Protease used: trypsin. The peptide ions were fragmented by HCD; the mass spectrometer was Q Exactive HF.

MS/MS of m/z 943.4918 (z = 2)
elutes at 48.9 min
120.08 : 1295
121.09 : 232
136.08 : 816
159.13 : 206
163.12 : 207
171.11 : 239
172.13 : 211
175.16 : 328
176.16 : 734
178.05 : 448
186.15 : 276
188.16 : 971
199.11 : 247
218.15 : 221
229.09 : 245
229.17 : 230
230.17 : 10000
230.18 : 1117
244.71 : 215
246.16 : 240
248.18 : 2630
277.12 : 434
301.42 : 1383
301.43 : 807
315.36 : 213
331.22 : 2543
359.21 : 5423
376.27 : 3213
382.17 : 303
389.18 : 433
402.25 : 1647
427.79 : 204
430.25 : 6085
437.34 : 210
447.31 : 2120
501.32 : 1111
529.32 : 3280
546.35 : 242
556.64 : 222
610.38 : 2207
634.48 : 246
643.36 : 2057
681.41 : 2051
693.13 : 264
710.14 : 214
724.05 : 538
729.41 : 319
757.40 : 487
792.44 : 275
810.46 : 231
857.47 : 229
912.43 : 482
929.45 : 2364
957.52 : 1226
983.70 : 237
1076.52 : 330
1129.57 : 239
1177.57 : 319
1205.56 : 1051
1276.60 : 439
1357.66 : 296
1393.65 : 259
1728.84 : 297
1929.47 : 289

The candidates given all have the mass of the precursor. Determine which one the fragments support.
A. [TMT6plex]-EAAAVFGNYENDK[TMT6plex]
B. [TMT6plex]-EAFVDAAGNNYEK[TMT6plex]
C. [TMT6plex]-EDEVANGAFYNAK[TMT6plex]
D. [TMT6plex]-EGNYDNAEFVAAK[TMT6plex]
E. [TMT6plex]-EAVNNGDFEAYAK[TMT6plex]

Option E.

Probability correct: 0.99
Interpreted peaks: 376.27: y_1 | 447.31: y_2 | 610.38: y_3 | 681.41: y_4 | 810.46: y_5 | 957.52: y_6 | 1129.57: y_8 | 1357.66: y_10 | 359.21: b_1 | 430.25: b_2 | 529.32: b_3 | 643.36: b_4 | 757.40: b_5 | 929.45: b_7 | 1076.52: b_8 | 1205.56: b_9 | 1276.60: b_10 | 792.44: y_5-18 | 912.43: b_7-17 | 331.22: a_1 | 402.25: a_2 | 501.32: a_3 | 729.41: a_5 | 1177.57: a_9 | 171.11: internal AV | 229.09: internal NN | 277.12: internal FE | 120.08: immonium F | 136.08: immonium Y | 230.17: tag ion